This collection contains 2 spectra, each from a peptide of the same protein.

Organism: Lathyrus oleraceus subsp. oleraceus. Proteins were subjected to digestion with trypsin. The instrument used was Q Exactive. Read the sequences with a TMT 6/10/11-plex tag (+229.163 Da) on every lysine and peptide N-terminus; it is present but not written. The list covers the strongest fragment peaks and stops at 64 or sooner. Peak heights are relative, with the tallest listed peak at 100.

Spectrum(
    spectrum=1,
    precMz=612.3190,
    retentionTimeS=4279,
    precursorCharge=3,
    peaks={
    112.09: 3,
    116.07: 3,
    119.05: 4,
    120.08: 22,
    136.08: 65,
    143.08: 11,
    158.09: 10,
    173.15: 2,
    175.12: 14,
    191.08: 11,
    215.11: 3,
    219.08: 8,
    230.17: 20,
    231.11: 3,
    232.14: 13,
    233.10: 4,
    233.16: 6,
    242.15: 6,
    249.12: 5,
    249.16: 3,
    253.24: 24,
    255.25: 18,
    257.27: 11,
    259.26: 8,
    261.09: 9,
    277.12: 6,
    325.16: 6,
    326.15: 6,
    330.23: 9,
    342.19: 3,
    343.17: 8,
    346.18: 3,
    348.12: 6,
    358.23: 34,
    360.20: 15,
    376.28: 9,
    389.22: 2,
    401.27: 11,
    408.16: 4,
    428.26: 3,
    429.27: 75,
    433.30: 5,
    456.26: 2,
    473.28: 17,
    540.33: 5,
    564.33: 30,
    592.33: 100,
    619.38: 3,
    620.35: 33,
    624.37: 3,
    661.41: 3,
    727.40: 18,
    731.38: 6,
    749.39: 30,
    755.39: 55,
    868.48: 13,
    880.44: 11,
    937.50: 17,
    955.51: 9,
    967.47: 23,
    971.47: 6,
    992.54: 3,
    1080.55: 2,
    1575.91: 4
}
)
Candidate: QAYYLSMEFLQGR (very high)
Peak assignments: 175.12 y1, 232.14 y2, 360.20 y3, 473.28 y4, 620.35 y5, 749.39 y6, 880.44 y7, 967.47 y8, 1080.55 y9, 358.23 b1, 429.27 b2, 592.33 b3, 755.39 b4, 868.48 b5, 955.51 b6, 158.09 y1-NH3, 215.11 y2-NH3, 342.19 y3-H2O, 343.17 y3-NH3, 456.26 y4-NH3, 731.38 y6-H2O, 937.50 b6-H2O, 330.23 a1, 401.27 a2, 564.33 a3, 727.40 a4, 191.08 SM-CO internal, 219.08 SM internal, 233.10 ME-CO internal, 242.15 LQ internal, 249.12 EF-CO internal, 261.09 ME internal, 277.12 EF internal, 348.12 SME internal, 389.22 FLQ internal, 408.16 MEF internal, 112.09 immonium R-NH3, 120.08 immonium F, 136.08 immonium Y, 230.17 cleaved tag

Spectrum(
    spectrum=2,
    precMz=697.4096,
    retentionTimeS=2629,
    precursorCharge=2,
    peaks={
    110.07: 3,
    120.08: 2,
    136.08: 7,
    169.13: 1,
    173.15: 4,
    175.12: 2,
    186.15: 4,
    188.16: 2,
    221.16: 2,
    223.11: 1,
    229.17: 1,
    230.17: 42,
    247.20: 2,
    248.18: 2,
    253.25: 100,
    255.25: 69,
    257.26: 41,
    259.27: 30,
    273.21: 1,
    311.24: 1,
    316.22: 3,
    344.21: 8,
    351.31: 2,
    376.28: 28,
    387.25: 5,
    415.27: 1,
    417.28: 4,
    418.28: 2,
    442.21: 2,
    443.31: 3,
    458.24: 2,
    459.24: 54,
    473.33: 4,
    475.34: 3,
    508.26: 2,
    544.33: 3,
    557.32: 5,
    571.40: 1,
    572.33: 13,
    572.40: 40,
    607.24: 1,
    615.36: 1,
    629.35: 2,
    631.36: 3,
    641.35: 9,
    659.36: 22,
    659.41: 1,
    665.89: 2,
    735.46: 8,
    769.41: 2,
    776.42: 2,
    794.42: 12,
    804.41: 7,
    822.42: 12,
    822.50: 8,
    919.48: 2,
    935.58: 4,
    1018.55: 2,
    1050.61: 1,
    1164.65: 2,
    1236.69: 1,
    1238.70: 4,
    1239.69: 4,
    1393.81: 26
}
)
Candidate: NDISYPVK (very high)
Peak assignments: 376.28 y1, 475.34 y2, 572.40 y3, 735.46 y4, 822.50 y5, 935.58 y6, 1050.61 y7, 344.21 b1, 459.24 b2, 572.33 b3, 659.36 b4, 822.42 b5, 919.48 b6, 1018.55 b7, 442.21 b2-NH3, 641.35 b4-H2O, 804.41 b5-H2O, 316.22 a1, 544.33 a3, 631.36 a4, 794.42 a5, 1393.81 precursor, 136.08 immonium Y, 230.17 cleaved tag

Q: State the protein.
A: Alpha-1,4 glucan phosphorylase (KIW84_011729, A0A9D5BFS4, Pisum sativum).

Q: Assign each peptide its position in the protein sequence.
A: QAYYLSMEFLQGR (151-163), NDISYPVK (264-271).

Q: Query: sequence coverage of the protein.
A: Covered: 21 of 995 residues = 2%.